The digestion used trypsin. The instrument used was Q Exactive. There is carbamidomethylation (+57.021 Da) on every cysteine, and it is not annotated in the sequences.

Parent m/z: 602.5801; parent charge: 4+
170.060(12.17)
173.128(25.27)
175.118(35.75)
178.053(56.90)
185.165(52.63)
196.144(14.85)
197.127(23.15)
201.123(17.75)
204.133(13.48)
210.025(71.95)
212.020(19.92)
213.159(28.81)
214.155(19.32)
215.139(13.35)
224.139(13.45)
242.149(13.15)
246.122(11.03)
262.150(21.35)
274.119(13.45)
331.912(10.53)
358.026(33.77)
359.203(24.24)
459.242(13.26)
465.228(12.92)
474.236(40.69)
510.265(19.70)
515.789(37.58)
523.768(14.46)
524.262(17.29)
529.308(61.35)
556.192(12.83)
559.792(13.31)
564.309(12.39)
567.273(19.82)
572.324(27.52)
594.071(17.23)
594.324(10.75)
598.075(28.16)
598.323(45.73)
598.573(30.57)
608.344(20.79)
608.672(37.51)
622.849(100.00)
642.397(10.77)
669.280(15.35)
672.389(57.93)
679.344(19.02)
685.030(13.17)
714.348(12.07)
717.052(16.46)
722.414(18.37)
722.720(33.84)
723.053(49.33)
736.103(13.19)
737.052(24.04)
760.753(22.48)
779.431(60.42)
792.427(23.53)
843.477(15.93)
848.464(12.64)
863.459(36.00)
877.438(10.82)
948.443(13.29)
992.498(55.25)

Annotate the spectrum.
175.118  y1
262.150  y2
359.203  y6^2+
459.242  y8^2+
515.789  y9^2+
572.324  y10^2+
622.849  y11^2+
672.389  y12^2+
779.431  y14^2+
843.477  y15^2+
608.344  y16^3+
685.030  y18^3+
722.720  y19^3+
242.149  b2
564.309  b15^3+
224.139  b2-H2O
567.273  b5-H2O
948.443  b8-NH3
474.236  b8-H2O^2+
523.768  b9-H2O^2+
524.262  b9-NH3^2+
214.155  a2
598.075  parent-H2O^4+
598.323  parent-NH3^4+
173.128  int(VT-CO)
197.127  int(TL-H2O)
201.123  int(VT)
215.139  int(TL)
598.573  parent-NH3^4+ isotope
723.053  y19^3+ isotope

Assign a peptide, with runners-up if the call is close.
QLLDDHKDVVTLLAEGLRESR
Chance of being right: 99%

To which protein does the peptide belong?
Branched-chain alpha-ketoacid dehydrogenase kinase (BCKDK, O14874, Homo sapiens), residues 157 to 177 (shared; other genes: 1).

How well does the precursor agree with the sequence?
We calculate m/z 602.5789, so the error is +1.9 ppm.

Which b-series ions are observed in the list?
b2 and b15.